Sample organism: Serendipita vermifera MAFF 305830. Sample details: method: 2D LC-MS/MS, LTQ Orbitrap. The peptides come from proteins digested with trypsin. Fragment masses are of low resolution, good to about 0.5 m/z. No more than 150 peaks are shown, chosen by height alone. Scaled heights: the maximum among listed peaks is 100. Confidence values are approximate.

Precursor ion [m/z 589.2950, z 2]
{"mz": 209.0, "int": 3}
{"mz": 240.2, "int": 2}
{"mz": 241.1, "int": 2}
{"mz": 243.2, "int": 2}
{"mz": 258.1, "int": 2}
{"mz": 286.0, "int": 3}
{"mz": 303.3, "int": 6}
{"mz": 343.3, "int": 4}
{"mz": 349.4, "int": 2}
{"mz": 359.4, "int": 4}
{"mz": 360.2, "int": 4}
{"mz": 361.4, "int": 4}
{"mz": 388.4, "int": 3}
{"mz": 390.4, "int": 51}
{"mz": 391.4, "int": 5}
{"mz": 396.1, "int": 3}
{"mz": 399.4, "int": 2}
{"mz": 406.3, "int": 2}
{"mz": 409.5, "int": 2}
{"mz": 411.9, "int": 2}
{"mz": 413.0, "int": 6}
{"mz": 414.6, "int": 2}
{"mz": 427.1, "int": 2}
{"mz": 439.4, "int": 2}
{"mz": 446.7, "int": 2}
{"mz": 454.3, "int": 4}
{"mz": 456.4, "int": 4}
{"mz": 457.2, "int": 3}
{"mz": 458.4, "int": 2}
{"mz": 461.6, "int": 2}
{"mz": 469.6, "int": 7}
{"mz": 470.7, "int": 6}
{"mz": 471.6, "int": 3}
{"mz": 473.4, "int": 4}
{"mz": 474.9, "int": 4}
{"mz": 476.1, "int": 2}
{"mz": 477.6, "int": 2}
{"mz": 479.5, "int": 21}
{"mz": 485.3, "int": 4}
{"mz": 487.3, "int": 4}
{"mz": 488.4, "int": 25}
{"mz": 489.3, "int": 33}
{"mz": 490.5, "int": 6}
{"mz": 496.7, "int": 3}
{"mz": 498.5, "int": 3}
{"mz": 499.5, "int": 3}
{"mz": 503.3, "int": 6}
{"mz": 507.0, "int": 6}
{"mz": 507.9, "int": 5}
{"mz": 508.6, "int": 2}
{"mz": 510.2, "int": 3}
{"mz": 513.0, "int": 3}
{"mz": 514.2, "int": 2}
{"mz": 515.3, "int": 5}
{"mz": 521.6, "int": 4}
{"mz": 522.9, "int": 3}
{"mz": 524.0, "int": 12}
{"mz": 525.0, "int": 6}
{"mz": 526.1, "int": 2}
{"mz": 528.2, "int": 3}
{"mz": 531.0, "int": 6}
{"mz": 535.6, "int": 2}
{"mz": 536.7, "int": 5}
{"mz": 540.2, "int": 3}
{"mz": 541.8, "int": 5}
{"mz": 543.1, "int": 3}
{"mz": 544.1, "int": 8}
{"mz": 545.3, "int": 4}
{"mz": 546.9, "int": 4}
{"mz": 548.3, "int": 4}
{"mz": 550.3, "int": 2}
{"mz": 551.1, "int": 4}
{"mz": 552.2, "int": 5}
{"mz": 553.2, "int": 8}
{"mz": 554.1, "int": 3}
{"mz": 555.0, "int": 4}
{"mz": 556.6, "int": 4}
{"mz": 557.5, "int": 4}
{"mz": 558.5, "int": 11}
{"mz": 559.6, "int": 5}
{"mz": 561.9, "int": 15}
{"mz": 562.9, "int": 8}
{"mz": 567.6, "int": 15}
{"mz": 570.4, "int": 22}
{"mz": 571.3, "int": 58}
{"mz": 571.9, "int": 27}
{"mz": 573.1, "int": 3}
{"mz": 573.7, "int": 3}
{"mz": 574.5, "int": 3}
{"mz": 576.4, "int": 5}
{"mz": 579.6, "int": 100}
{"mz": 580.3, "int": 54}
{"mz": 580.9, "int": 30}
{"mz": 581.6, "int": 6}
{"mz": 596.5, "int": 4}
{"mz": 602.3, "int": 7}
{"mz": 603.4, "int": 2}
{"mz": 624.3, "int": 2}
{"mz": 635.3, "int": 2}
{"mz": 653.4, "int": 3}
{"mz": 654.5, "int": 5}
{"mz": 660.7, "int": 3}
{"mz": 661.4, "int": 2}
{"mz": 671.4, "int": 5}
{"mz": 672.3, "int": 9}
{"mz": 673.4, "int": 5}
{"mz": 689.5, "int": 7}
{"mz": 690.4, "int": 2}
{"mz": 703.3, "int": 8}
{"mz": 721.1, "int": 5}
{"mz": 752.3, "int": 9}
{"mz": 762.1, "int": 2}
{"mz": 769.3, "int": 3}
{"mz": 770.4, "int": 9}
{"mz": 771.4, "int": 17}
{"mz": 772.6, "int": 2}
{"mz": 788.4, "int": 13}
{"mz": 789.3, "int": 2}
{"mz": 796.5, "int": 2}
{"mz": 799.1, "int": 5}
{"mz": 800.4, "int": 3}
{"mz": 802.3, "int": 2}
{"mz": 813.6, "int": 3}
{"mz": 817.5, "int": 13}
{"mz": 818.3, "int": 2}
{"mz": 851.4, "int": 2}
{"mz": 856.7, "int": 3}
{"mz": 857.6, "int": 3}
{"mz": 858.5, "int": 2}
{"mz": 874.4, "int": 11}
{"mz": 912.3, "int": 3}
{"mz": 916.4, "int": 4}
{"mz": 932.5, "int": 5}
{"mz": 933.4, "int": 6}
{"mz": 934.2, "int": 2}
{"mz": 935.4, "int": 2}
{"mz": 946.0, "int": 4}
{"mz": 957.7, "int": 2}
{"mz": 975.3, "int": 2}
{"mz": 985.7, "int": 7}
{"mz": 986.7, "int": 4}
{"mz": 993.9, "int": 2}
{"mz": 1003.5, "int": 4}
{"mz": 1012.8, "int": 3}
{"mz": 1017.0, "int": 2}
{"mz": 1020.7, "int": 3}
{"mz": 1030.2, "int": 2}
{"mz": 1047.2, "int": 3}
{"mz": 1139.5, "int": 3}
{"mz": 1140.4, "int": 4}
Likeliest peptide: DSTGNTIVSQR - 99%
Chemical formula: C46H80N16O20 | Precursor error: +1.7 ppm | Share of listed intensity explained: 29% | Bond coverage: 7 of 10 | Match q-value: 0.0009 | From protein: Cytochrome b561 domain-containing protein (M408DRAFT_59344, A0A0C3BGD6) | Residues: 46-56 | Measured neutral mass: 1176.575 Da | Order not shown by the fragments: D1-S2, N5-I7
Explained peaks:
mz,ion
303.3,y2
390.4,y3
489.3,y4
817.5,y7
874.4,y8
488.4,y9²⁺
788.4,b8
1003.5,b10
800.4,y7-NH3
479.5,y9-H2O²⁺
671.4,b7-H2O
672.3,b7-NH3
770.4,b8-H2O
771.4,b8-NH3
580.3,p-H2O²⁺
391.4,y3 iso1
673.4,b7-NH3 iso1
772.6,b8-NH3 iso1
789.3,b8 iso1
818.3,y7 iso1